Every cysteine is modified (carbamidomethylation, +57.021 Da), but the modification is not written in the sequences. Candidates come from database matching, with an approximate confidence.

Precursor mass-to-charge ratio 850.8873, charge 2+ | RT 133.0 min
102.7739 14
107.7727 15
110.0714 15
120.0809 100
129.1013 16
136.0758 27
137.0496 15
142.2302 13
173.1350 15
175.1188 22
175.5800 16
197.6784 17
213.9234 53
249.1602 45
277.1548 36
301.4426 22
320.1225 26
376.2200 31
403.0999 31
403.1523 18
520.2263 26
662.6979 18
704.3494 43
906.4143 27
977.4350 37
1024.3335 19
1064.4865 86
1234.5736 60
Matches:
1) DGFFGLSASDALGCQR (prob. 0.99)
Modifications: only the fixed ones; Matched intensity: 49%; Bonds covered: 8 of 15; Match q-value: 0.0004; Residues the ladder does not order: D1-F3, G5-L6, S9-D10, A11-L12, G13-Q15
Assignments: [(175.12, "y1"), (520.23, "y4"), (704.35, "y6"), (906.41, "y8"), (977.44, "y9"), (1064.49, "y10"), (1234.57, "y12"), (320.12, "b3"), (120.08, "F immonium")]

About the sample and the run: The sample analysed here came from Sus scrofa domesticus. Digest: trypsin. Data were collected with HCD fragmentation on Q Exactive HF.